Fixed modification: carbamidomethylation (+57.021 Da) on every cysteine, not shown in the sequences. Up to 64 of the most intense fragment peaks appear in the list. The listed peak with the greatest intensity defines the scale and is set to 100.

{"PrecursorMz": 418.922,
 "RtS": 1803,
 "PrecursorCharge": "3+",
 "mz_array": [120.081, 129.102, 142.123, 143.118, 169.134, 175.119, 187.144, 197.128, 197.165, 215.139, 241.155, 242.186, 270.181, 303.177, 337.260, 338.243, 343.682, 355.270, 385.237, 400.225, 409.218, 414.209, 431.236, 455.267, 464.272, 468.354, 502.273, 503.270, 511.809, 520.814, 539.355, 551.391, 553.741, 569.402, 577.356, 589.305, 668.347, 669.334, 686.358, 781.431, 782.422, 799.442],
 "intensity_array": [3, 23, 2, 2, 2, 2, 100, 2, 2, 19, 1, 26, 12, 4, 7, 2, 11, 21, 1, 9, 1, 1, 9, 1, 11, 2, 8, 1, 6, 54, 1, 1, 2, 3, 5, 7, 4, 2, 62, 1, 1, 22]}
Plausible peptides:
1) TILKLPSAQQR (very strong)
Mods: none; Formula: C55H99N17O16; Calculated mass: 1253.7456 Da; Share of listed intensity explained: 86%; Measured neutral mass: 1253.744 Da
Labelled peaks: 175.119 [y1+] | 187.144 [a2+] | 197.128 [b2-H2O+] | 215.139 [b2+] | 242.186 [internal-LK] | 303.177 [y2+] | 343.682 [y6++] | 355.270 [internal-ILK] | 385.237 [y10+++] | 400.225 [y7++] | 414.209 [y3-NH3+] | 431.236 [y3+] | 455.267 [y8-H2O++] | 464.272 [y8++] | 468.354 [internal-ILKL] | 502.273 [y4+] | 511.809 [y9-H2O++] | 520.814 [y9++] | 551.391 [b5-H2O+] | 569.402 [b5+] | 577.356 [y10++] | 589.305 [y5+] | 668.347 [y6-H2O+] | 669.334 [y6-NH3+] | 686.358 [y6+] | 781.431 [y7-H2O+] | 782.422 [y7-NH3+] | 799.442 [y7+]

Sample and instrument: Recorded for this sample: run type: standard. Fragmentation type: HCD. These are synthetic peptides, not a digest.